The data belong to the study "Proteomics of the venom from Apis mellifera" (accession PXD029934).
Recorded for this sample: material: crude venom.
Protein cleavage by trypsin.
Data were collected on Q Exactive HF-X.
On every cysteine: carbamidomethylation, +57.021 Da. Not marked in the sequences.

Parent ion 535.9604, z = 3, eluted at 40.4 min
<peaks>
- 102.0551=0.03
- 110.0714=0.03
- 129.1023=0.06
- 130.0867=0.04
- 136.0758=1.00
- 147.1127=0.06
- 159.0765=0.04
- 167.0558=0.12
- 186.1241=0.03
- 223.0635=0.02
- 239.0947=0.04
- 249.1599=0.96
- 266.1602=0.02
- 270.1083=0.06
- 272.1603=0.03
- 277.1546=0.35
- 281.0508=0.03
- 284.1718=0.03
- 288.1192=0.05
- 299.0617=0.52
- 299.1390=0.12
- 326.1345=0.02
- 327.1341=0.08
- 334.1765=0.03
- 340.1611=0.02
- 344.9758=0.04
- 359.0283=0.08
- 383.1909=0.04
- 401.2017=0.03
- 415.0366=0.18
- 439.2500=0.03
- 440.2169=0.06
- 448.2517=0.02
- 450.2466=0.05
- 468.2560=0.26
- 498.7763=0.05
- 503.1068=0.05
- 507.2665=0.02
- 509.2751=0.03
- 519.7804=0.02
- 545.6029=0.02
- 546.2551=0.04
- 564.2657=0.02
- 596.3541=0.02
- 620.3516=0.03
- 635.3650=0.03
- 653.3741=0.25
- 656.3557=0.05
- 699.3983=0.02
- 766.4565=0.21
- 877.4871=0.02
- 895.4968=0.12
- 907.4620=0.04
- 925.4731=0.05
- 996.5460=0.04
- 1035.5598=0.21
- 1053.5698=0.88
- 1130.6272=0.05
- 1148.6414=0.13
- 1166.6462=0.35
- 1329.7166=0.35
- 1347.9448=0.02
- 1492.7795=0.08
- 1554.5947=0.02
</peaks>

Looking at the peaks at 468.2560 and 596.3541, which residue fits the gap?
The step is 128.0981; lysine (K) has residue mass 128.0950 and matches it.

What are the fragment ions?
imm. E: 102.0551
imm. H: 110.0714
y1-H2O: 129.1023
y1-NH3: 130.0867
imm. Y: 136.0758
y1: 147.1127
internal GT: 159.0765
internal GK: 186.1241
a2: 249.1599
y2-H2O: 266.1602
internal GTE-H2O: 270.1083
internal LGT: 272.1603
b2: 277.1546
y2: 284.1718
internal GTE: 288.1192
internal YY-CO: 299.1390
internal YY: 327.1341
internal YLG: 334.1765
internal LGTE: 401.2017
y8-H2O^2: 439.2500
b3: 440.2169
y8^2: 448.2517
y4-H2O: 450.2466
y4: 468.2560
y9^2: 498.7763
y5: 596.3541
y6-H2O: 635.3650
y6: 653.3741
y12-H2O^2: 656.3557
y7: 766.4565
y8-H2O: 877.4871
y8: 895.4968
y9: 996.5460
y10-H2O: 1035.5598
y10: 1053.5698
y11-H2O: 1148.6414
y11: 1166.6462
y12: 1329.7166
y13: 1492.7795

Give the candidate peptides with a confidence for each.
LYYLGTELGKPSHK - near certain

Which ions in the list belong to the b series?
b2 and b3.

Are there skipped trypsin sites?
There are none.

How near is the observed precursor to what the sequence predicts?
A theoretical m/z of 535.9594 puts the error at +1.9 ppm.